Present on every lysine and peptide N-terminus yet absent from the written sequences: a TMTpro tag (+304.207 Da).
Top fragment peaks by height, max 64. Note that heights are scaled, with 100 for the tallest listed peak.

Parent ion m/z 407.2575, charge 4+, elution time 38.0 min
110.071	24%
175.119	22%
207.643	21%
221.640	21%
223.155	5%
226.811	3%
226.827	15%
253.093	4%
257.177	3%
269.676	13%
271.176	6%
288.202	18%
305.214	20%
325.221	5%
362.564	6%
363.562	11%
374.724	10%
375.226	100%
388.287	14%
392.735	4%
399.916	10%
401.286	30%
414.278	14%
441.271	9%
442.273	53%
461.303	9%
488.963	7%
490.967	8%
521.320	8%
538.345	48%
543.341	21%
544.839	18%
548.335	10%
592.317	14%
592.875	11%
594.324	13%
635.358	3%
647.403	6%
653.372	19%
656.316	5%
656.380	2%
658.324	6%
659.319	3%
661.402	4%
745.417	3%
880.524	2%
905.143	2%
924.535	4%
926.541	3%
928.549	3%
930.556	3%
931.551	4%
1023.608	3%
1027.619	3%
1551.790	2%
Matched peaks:
  110.071 imm(H)
  175.119 y1
  221.640 b1++
  253.093 internal DH
  269.676 y4++
  271.176 b2++
  288.202 y2
  305.214 cleaved tag
  325.221 b3+++
  362.564 y6+++
  363.562 b4+++
  401.286 y3
  414.278 a1
  442.273 b1
  521.320 y4-NH3
  538.345 y4
  543.341 y6++
  544.839 b4++
  548.335 internal KD
  592.875 y7++
  635.358 y5-H2O
  647.403 internal VKD
  653.372 y5
  661.402 b6-NH3++
Candidate sequences:
  HVKDHILR | 99%
PTMs: only the fixed ones
Error: -0.8 ppm
Intensity explained: 57%
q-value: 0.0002
Protein's organism: Bdellovibrio bacteriovorus
Neutral mass: 1625.001 Da

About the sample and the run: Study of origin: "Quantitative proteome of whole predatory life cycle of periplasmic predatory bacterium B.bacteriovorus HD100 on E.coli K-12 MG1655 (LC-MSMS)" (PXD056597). Sample origin: Bdellovibrio bacteriovorus HD100. Sample details: strain: HD100 and K-12 MG1655; material: cell pellet; genotype: wild type; medium: Ca/HEPES buffer. Digestion of the proteins employed trypsin. Acquisition instrument: Orbitrap Fusion Lumos.